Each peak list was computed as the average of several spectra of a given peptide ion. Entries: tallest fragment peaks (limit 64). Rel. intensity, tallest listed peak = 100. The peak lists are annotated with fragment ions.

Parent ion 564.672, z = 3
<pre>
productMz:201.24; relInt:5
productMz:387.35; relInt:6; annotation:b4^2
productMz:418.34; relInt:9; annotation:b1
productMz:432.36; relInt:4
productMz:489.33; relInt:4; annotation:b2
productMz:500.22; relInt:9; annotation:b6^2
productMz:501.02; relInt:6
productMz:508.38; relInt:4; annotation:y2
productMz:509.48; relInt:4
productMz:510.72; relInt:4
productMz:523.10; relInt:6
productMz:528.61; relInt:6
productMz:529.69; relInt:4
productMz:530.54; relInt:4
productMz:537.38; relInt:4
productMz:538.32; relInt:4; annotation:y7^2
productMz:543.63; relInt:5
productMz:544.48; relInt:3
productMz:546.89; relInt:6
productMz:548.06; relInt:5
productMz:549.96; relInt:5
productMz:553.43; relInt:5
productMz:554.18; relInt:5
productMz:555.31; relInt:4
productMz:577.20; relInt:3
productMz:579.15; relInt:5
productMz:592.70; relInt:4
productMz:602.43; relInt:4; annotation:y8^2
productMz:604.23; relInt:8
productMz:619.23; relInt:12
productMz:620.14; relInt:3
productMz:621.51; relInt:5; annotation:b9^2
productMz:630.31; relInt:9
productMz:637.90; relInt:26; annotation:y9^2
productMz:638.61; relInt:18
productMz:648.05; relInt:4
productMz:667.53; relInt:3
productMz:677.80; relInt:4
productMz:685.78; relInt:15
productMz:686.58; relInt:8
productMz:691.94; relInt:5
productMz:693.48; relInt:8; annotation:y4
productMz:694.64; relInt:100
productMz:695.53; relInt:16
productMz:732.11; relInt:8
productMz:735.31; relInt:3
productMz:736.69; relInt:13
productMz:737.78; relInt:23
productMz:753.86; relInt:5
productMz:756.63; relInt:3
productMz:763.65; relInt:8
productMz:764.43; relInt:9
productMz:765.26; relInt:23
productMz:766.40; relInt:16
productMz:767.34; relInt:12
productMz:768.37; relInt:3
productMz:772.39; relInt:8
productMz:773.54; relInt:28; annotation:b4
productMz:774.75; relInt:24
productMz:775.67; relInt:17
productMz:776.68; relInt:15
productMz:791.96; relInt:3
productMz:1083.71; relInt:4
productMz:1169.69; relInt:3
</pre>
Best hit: [+304.2054]-LAQRPENAGK[+304.2054] (confidence 0.99)
Mods: an iTRAQ 8-plex tag on the N-terminus and an iTRAQ 8-plex tag on K10; Intensity explained: 18%; Organism: Arabidopsis thaliana; Stretches of unproven order: P5-E6, N7-A8

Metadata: Source organism: Arabidopsis thaliana. Precursors were fragmented using CID. The fragment scans are low resolution (about ±0.5 m/z).